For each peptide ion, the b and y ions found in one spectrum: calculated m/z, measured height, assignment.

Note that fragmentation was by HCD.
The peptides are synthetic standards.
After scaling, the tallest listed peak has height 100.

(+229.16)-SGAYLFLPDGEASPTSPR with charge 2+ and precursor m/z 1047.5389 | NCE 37
175.12 9 y1
272.17 12 y2
317.20 13 b1
374.22 20 b2
445.26 54 b3
557.30 15 y5
608.32 82 b4
644.34 10 y6
715.37 27 y7
721.41 77 b5
868.48 78 b6
901.44 100 y9
981.56 47 b7
1016.46 6 y10
1113.52 53 y11
1193.64 8 b9
1226.60 13 y12
1373.67 14 y13
1486.75 5 y14

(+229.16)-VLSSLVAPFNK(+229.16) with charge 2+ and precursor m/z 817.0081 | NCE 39
329.24 77 b1
376.28 28 y1
442.32 38 b2
490.32 21 y2
529.35 26 b3
616.39 40 b4
637.39 6 y3
729.47 45 b5
734.44 100 y4
805.48 46 y5
828.54 43 b6
899.58 33 b7
904.55 15 y6
1017.63 6 y7
1104.66 7 y8
1143.70 2 b9
1191.69 8 y9
1257.74 1 b10
1304.78 9 y10

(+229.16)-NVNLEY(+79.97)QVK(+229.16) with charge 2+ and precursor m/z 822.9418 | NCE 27
344.21 49 b1
376.28 100 y1
443.28 66 b2
475.34 19 y2
557.32 38 b3
603.40 12 y3
670.41 27 b4
799.45 28 b5
846.43 24 y4
975.47 13 y5
1042.48 7 b6
1088.56 13 y6
1170.54 9 b7
1202.60 28 y7
1269.61 25 b8
1301.67 14 y8

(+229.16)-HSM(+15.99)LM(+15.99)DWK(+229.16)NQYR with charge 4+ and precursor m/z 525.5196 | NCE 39
175.12 33 y1
184.12 25 b1++
227.63 39 b2++
301.15 59 b3++
338.18 8 y2
357.69 16 b4++
367.23 70 b1
431.21 3 b5++
454.26 48 b2
466.24 6 y3
469.27 37 y5++
562.31 100 y6++
580.28 19 y4
601.30 22 b3
619.83 85 y7++
693.35 15 y8++
714.38 5 b4
749.89 8 y9++

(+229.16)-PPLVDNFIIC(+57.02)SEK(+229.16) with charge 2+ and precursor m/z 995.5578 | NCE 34
327.22 12 b1
376.28 76 y1
424.28 3 b2
505.32 20 y2
537.36 41 b3
592.35 32 y3
636.43 43 b4
751.46 100 b5
752.38 52 y4
865.47 60 y5
978.55 23 y6
1012.57 33 b7
1125.65 41 b8
1238.73 20 b9
1239.66 49 y8
1354.69 19 y9
1398.77 4 b10
1453.76 9 y10
1485.80 2 b11
1566.84 2 y11
1614.84 5 b12
1663.89 16 y12

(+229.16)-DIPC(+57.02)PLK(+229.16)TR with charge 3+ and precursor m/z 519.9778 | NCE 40
175.12 25 y1
276.17 4 y2
317.22 1 y3++
345.20 70 b1
422.28 11 y5++
458.28 100 b2
502.30 7 y6++
550.83 64 y7++
555.33 4 b3
607.37 32 y8++
633.42 4 y3
641.88 7 b7++
715.36 26 b4
746.51 3 y4
843.56 22 y5
925.50 5 b6
1003.59 8 y6
1100.64 23 y7

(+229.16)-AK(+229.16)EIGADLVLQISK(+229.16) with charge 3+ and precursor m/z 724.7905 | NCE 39
301.21 2 b1
329.74 1 b2++
376.28 16 y1
394.26 9 b3++
450.80 5 b4++
463.31 33 y2
479.31 4 b5++
514.83 4 b6++
572.34 100 b7++
576.39 22 y3
628.88 47 b8++
678.42 30 b9++
704.45 14 y4
734.96 8 b10++
787.51 2 b3
798.99 3 b11++
817.53 12 y5
916.60 2 y6
1029.69 2 y7
1143.68 3 b7
1144.71 2 y8
1256.76 2 b8
1355.83 1 b9